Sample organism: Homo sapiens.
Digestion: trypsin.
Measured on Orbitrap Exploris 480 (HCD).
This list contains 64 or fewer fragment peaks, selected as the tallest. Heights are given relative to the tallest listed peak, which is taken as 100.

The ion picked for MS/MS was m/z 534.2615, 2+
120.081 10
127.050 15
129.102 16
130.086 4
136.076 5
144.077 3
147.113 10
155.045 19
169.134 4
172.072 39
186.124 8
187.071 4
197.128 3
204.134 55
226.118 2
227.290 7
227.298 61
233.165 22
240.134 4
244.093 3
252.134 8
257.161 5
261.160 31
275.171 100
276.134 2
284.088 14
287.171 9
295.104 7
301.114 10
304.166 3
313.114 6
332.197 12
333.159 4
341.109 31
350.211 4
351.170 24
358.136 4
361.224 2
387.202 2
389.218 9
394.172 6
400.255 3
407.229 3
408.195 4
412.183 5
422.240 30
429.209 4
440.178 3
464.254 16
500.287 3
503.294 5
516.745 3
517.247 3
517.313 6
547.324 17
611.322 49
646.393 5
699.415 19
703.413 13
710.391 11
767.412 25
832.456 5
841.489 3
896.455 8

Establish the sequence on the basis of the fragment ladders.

The neutral mass is 1066.508 Da for the 2+ precursor at m/z 534.2615.

The y-ion series, read from the C-terminus, with a start of 19.018 (water plus a proton):
y1 147.113: +128.095 = K
y2 204.134: +57.021 = G
y3 351.170: +147.036 = M(+15.99)
y4 464.254: +113.084 = L/I
y5 611.322: +147.068 = F
y6 710.391: +99.069 = V
y7 767.412: +57.021 = G
y8 896.455: +129.043 = E
Gap between the last y ion and the whole peptide (MH+): 171.06 = a gap that may be G + N (this step gives no order)

b series from the N-terminal end, starting value H+ (1.007):
b2 172.072: +171.065 = a gap that may be G + N (this step gives no order)
b3 301.114: +129.042 = E
b4 358.136: +57.022 = G

The steps fix [gap 171.065]EGVFLM[Oxidation]GK, where a mass stands for residues that they leave open. L stands for leucine or isoleucine, which have the same mass.

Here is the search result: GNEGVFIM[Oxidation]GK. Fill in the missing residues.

171.065 Da is GN, whose residues add up to 171.064.
Whole peptide: calculated 1066.512 Da, measured 1066.508.

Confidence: 0.99
Assignments:
- 147.113: y1
- 204.134: y2
- 351.170: y3
- 464.254: y4
- 611.322: y5
- 710.391: y6
- 767.412: y7
- 896.455: y8
- 172.072: b2
- 301.114: b3
- 358.136: b4
- 129.102: y1-18
- 130.086: y1-17
- 186.124: y2-18
- 287.171: y3-64
- 333.159: y3-18
- 400.255: y4-64
- 547.324: y5-64
- 646.393: y6-64
- 703.413: y7-64
- 832.456: y8-64
- 155.045: b2-17
- 284.088: b3-17
- 341.109: b4-17
- 440.178: b5-17
- 144.077: a2
- 187.071: internal EG
- 233.165: internal FI-28
- 244.093: internal NE
- 261.160: internal FI
- 304.166: internal GVF
- 408.195: internal FIM[Oxidation]
- 120.081: imm(F)